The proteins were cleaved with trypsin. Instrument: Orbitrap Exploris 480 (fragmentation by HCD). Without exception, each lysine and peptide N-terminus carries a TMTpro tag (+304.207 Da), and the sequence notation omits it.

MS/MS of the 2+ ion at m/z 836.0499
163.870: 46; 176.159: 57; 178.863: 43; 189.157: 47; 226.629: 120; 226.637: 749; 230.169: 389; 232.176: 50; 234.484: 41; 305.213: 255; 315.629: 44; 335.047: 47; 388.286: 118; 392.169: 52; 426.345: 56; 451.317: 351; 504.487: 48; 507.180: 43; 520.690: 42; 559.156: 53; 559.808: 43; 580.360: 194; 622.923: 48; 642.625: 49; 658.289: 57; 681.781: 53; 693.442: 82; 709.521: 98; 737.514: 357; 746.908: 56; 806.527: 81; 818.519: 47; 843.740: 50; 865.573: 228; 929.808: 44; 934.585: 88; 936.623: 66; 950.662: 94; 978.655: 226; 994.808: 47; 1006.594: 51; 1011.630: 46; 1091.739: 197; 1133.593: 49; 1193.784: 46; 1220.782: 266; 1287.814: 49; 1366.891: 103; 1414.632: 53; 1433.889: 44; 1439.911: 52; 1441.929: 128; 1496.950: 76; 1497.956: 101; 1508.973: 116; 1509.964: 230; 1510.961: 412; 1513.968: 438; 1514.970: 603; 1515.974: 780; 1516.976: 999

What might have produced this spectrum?
KAGLLEK, probability 98%

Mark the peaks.
451.317: y1
580.360: y2
693.442: y3
806.527: y4
934.585: y6
737.514: b1
865.573: b3
978.655: b4
1091.739: b5
1220.782: b6
709.521: a1
950.662: a4
305.213: intact tag

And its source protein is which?
Arginase-1 (Arg1, Q61176), residues 33 to 39.